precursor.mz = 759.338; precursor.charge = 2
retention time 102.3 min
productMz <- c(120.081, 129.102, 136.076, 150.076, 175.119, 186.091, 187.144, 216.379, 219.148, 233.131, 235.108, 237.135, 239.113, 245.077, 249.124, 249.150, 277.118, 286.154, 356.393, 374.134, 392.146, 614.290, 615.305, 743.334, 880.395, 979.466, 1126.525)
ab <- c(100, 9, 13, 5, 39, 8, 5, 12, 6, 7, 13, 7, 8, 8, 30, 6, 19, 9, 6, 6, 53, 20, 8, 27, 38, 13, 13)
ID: FEDFVHEFYER
ID confidence: 0.99
Other possibilities: none found
Matched intensity: 81% | Cleavages seen: 7 of 10 | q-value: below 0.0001
Peaks accounted for: 120.081: imm. F, 392.146: b3, 175.119: y1, 880.395: y6, 249.124: a2, 743.334: y5, 614.290: y4, 277.118: b2, 1126.525: y8, 136.076: imm. Y, 979.466: y7, 286.154: y2-H2O, 245.077: int. ED, 237.135: int. VH, 374.134: b3-H2O

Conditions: The study's record names Candida albicans and Proteus mirabilis HI4320. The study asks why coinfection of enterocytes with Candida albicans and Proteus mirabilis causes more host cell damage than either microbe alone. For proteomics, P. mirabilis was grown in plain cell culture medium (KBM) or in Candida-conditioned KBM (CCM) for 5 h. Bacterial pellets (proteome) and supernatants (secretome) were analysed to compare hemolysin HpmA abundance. The sample: strain: HI4320; medium: KBM cell culture medium; treatment: none (unconditioned medium); time: 5 h. For digestion, trypsin was used. Run on Q Exactive HF.